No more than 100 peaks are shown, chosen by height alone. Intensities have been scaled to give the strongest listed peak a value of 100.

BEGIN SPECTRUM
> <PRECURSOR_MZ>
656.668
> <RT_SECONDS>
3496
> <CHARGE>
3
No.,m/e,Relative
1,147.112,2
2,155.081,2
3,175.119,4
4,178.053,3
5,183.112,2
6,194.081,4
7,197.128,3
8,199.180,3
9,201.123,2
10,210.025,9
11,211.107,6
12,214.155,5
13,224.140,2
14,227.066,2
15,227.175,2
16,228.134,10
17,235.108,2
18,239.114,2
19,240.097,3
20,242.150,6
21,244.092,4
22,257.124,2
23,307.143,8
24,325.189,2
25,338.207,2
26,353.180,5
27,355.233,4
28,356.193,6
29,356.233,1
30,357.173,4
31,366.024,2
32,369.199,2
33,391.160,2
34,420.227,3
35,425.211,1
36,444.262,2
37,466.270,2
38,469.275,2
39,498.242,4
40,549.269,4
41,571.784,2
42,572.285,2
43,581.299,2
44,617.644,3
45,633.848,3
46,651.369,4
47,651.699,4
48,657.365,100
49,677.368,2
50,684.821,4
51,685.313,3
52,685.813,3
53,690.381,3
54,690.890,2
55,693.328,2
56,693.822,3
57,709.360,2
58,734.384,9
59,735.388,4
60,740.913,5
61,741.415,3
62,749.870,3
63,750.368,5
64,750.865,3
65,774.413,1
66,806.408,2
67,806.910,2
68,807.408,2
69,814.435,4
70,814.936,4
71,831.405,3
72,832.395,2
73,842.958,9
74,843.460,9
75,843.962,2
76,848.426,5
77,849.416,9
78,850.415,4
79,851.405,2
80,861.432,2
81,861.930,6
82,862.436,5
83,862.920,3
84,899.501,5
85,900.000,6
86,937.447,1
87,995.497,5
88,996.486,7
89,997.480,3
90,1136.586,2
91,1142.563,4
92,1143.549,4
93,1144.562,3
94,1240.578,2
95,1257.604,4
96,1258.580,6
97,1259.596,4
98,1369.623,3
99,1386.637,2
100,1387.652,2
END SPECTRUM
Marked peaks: 147.112 y1+ | 211.107 b2-NH3+ | 228.134 b2+ | 307.143 y2+ | 355.233 internal-QLL | 356.193 b3+ | 356.233 internal-QLL iso1 | 391.160 internal-QDF | 420.227 y3+ | 425.211 y7++ | 469.275 b4+ | 549.269 y4+ | 677.368 y5+ | 684.821 y11-H2O++ | 685.313 y11-NH3++ | 685.813 y11-NH3++ iso1 | 693.822 y11++ | 734.384 y6+ | 735.388 y6+ iso1 | 750.368 y12++ | 750.865 y12++ iso1 | 806.910 y13++ | 807.408 y13++ iso1 | 831.405 y7-H2O+ | 832.395 y7-NH3+ | 849.416 y7+ | 850.415 y7+ iso1 | 861.930 y14-H2O++ | 862.436 y14-H2O++ iso1 | 996.486 y8+ | 1143.549 y9+ | 1240.578 y10-H2O+ | 1258.580 y10+ | 1369.623 y11-NH3+ | 1386.637 y11+ | 1387.652 y11+ iso1
Proposed peptide: VQQLLQDFFN[Deamidated]GKELC[Carbamidomethyl]K
Estimated probability: 0.95
Close rivals: none found
Theoretical neutral mass: 1966.9822 Da

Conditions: The sample comes from Arabidopsis thaliana. Sample details: strain: Col-0; material: seedlings; time: 2 weeks old. enzyme=trypsin. For these measurements the instrument was Q Exactive and fragmentation was done by HCD.